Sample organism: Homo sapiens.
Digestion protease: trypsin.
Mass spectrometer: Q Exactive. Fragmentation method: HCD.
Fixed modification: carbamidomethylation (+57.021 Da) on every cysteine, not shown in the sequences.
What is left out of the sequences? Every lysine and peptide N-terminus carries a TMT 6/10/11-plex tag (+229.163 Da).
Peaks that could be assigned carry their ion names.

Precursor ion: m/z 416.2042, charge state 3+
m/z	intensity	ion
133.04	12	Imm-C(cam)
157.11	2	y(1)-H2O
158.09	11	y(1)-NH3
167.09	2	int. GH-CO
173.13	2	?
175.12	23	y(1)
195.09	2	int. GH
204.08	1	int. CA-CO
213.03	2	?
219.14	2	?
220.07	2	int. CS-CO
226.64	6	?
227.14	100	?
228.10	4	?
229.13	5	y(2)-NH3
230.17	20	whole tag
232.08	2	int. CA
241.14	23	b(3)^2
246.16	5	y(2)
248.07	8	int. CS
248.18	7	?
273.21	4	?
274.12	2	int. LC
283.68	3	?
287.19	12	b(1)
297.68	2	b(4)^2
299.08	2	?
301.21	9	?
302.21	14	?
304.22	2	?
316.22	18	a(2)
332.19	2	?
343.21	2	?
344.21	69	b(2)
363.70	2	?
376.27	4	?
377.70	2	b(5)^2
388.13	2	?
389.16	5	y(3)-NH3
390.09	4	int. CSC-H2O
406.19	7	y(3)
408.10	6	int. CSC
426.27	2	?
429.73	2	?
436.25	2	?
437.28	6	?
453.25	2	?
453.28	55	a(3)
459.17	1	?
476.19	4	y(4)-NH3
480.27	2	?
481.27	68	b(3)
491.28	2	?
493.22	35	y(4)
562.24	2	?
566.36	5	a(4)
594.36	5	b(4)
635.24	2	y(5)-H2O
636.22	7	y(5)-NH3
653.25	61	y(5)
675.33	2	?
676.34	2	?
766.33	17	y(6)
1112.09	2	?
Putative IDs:
1. GGHLCSCAR (confidence 0.99)
Modified residues: only the fixed ones
Molecular formula: C46[13C]4H84N17[15N]O15S2
Precursor mass error: -0.1 ppm
Share of listed intensity explained: 72%
Bond coverage: 8 of 8
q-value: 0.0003
Taxon: Homo sapiens
Precursor neutral mass: 1245.591 Da
Residues whose order the peaks leave open: none